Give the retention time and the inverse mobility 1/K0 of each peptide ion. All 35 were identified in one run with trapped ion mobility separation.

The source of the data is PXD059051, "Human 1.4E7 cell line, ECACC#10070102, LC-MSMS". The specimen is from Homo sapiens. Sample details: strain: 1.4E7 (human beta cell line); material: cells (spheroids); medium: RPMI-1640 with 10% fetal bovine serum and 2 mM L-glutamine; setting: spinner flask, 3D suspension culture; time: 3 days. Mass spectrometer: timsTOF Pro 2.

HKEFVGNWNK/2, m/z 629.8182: 11.3 min, 1/K0 0.908
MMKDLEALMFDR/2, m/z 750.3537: 36.5 min, 1/K0 1.016
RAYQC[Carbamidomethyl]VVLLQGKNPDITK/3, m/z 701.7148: 22.2 min, 1/K0 0.945
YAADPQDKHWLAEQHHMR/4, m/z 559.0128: 13.0 min, 1/K0 0.806
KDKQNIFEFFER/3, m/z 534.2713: 34.0 min, 1/K0 0.785
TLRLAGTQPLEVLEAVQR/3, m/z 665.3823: 37.7 min, 1/K0 0.952
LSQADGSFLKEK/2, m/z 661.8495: 15.9 min, 1/K0 0.972
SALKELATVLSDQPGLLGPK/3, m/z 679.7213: 40.9 min, 1/K0 0.927
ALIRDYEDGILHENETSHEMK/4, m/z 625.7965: 24.3 min, 1/K0 0.872
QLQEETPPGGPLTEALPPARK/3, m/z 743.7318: 27.1 min, 1/K0 0.976
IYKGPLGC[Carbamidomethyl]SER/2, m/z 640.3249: 12.1 min, 1/K0 0.933
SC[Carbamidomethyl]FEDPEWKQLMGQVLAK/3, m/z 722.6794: 40.1 min, 1/K0 0.944
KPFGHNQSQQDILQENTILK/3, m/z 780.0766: 23.3 min, 1/K0 0.915
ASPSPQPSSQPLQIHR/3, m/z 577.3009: 15.1 min, 1/K0 0.809
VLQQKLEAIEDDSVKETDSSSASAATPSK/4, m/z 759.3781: 23.1 min, 1/K0 0.978
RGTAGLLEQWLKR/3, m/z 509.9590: 32.5 min, 1/K0 0.822
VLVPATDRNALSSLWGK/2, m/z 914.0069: 34.5 min, 1/K0 1.159
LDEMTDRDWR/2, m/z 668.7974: 16.7 min, 1/K0 0.936
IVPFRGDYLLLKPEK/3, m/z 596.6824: 31.6 min, 1/K0 0.861
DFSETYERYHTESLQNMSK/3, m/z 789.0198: 24.0 min, 1/K0 0.927
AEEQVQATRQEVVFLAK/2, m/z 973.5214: 26.0 min, 1/K0 1.224
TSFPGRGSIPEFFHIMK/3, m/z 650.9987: 35.3 min, 1/K0 0.928
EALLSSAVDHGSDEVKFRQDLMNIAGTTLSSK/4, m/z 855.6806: 37.5 min, 1/K0 1.034
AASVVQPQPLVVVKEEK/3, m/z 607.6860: 23.9 min, 1/K0 0.906
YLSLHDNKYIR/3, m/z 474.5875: 17.3 min, 1/K0 0.788
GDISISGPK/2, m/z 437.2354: 13.6 min, 1/K0 0.754
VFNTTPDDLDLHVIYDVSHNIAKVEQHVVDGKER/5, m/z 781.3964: 41.5 min, 1/K0 0.963
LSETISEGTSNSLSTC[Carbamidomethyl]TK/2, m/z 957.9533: 17.5 min, 1/K0 1.108
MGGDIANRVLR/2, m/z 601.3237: 19.0 min, 1/K0 0.918
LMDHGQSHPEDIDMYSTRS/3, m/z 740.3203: 16.4 min, 1/K0 0.911
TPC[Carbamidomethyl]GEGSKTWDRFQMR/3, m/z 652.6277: 19.4 min, 1/K0 0.880
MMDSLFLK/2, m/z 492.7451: 33.0 min, 1/K0 0.812
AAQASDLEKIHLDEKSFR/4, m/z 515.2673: 22.8 min, 1/K0 0.801
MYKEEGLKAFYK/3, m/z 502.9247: 18.9 min, 1/K0 0.819
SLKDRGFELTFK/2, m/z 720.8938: 25.0 min, 1/K0 1.002